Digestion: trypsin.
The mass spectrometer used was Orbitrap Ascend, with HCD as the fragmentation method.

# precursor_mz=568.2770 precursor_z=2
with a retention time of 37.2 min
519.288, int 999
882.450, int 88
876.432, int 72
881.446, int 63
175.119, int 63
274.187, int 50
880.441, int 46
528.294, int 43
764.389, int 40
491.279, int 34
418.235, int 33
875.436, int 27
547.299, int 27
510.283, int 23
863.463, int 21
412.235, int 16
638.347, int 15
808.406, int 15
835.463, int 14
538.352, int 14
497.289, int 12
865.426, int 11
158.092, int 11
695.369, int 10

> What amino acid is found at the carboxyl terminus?
It is arginine (R).

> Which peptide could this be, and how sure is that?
{"(tmtpro)-GEFGS(ph)VR": "very high, 99%"}

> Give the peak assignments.
y1-NH3 at 158.092 | y1 at 175.119 | y2 at 274.187 | b2 at 491.279 | p-H3PO4²⁺ at 519.288 | y5-H3PO4 at 547.299 | b3 at 638.347 | b4 at 695.369 | b5-H3PO4 at 764.389 | b6-H3PO4 at 863.463

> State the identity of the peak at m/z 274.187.
That peak, m/z 274.187, is y2: the last 2 residues (VR), charge 1+.